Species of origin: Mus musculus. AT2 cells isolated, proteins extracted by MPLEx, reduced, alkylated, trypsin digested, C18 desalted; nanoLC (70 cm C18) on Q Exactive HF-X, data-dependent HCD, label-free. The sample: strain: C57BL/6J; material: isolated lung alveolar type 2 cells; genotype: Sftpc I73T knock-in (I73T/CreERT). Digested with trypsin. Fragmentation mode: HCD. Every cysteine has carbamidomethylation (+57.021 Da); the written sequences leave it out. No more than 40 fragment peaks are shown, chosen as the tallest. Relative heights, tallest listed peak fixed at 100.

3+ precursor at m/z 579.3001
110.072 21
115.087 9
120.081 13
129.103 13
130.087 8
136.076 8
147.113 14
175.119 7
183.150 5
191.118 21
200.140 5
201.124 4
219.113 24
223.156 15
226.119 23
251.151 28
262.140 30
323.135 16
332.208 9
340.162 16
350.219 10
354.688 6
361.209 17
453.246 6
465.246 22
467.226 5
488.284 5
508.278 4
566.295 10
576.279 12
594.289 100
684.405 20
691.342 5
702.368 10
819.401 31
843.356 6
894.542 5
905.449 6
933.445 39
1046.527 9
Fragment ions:
y1-H2O 129.103
y1-NH3 130.087
imm. Y 136.076
y1 147.113
b2-H2O 226.119
b8++ 467.226
y11-H2O++ 702.368
a8 905.449
b8 933.445
b9 1046.527
Possible identities:
* KDAATYWPLNWRSK, 60%
* something else, 40%
Observed mass: 1734.878 Da